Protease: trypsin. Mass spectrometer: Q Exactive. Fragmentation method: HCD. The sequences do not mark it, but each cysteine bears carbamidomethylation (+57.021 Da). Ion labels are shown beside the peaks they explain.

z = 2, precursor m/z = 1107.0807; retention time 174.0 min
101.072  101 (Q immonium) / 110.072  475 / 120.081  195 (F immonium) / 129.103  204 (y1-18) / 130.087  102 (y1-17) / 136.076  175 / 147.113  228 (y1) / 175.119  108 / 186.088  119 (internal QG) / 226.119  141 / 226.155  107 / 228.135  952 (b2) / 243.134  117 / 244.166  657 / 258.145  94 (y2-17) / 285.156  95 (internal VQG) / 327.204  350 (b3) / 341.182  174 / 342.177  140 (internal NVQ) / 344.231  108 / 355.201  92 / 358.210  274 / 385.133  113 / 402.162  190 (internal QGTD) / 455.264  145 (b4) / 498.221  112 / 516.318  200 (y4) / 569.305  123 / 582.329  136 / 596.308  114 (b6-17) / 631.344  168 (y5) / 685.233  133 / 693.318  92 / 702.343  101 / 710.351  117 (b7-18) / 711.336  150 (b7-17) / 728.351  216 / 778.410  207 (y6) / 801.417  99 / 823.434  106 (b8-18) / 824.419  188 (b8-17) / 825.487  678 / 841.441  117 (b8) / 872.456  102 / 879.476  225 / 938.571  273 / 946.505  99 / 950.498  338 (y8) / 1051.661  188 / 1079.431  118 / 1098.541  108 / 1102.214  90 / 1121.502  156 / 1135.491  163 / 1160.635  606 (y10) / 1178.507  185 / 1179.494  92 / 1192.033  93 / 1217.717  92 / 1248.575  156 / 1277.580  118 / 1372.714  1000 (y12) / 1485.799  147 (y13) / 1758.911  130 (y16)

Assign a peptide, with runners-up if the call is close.
INVQGTDLPDPIATFDQLQK - 99%

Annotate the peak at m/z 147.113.
The ion at m/z 147.113 is y1, corresponding to the last residue (K), charge 1+.

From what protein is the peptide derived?
Probable ATP-dependent RNA helicase DDX52 (DDX52, Q5F3Y6, Gallus gallus), residues 143 to 162.

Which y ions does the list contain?
y1, y4, y5, y6, y8, y10, y12, y13 and y16.